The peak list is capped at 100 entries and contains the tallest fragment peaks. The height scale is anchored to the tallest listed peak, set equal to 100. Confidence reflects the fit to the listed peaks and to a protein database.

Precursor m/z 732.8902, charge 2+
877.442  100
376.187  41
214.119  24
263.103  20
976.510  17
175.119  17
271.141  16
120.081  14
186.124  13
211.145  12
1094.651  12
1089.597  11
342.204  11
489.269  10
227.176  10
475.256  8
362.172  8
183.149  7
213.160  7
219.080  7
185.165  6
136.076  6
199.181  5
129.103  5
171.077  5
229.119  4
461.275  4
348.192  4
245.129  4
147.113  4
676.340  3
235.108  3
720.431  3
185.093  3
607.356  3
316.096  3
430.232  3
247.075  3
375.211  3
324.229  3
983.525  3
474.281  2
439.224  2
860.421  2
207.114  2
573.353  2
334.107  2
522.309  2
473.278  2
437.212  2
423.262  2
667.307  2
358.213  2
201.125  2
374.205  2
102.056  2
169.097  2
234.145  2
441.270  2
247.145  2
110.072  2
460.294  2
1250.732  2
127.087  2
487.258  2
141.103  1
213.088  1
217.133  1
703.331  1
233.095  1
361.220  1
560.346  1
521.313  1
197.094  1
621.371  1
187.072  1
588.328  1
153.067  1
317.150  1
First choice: FDILVPITEFDR (99%)
Mods: none
Monoisotopic mass: 1463.7660 Da
Matched intensity: 63%
Bond coverage: 7 of 11
Protein's organism: Bacillus subtilis
Observed mass: 1463.766 Da
Residues the ladder does not order: F1-D2, P6-I7, T8-E9, F10-D11
Ions assigned:
Imm-E: 102.056
Imm-F: 120.081
y1: 175.119
internal-PI-CO: 183.149
internal-LV-CO: 185.165
internal-IL-CO: 199.181
internal-DI-CO: 201.125
internal-PI: 211.145
internal-LV: 213.160
internal-IL: 227.176
internal-DI: 229.119
a2: 235.108
b2: 263.103
internal-DIL: 342.204
a3: 348.192
b3: 376.187
y3: 437.212
y7^2: 439.224
internal-DILV: 441.270
a4: 461.275
b4: 489.269
y5: 667.307
internal-PITEFD: 703.331
y7-NH3: 860.421
y7: 877.442
y8: 976.510
y9: 1089.597

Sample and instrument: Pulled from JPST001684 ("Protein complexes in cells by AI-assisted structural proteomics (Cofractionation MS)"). Source species: Bacillus subtilis subsp. subtilis str. 168. The sample: strain: 168. The protease here was trypsin. Which instrument? Q Exactive.